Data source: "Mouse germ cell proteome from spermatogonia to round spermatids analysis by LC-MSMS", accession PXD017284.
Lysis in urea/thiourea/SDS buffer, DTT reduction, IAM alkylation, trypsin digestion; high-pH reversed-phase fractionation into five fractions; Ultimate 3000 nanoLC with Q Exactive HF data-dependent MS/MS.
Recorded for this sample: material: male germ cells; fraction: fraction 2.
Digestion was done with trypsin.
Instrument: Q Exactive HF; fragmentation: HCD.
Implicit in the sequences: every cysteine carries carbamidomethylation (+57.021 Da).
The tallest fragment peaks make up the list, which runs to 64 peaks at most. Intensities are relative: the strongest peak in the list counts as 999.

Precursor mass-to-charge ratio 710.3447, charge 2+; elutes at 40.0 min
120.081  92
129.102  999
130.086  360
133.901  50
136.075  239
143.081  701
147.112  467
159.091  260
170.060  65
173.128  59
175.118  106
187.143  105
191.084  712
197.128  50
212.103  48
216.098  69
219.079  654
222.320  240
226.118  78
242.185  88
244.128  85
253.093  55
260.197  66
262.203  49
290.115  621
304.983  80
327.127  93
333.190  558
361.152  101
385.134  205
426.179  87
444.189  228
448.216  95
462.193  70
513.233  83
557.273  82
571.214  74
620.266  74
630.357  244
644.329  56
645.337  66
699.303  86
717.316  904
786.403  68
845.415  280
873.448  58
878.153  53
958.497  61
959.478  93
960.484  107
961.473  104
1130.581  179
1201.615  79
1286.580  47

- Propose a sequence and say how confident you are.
  SMAATIKPGDDWK
Confidence in the match: 0.99
Next best: nothing close

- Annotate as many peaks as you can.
  129.102 [y1-18], 130.086 [y1-17], 143.081 [int. AA], 147.112 [y1], 159.091 [imm(W)], 191.084 [a2], 219.079 [b2], 226.118 [int. AAT-18], 242.185 [int. IK], 244.128 [int. AAT], 290.115 [b3], 333.190 [y2], 361.152 [b4], 385.134 [int. PGDD], 444.189 [b5-18], 448.216 [y3], 462.193 [b5], 557.273 [b6-18], 571.214 [int. PGDDW], 620.266 [y5], 699.303 [y6-18], 717.316 [y6], 845.415 [y7], 958.497 [y8], 1130.581 [y10], 1201.615 [y11]

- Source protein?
  Probable ATP-dependent RNA helicase DDX6 (Ddx6, P54823), residues 61 to 73.

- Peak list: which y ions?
  y1, y2, y3, y5, y6, y7, y8, y10 and y11.

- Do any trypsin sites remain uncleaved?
  There are none.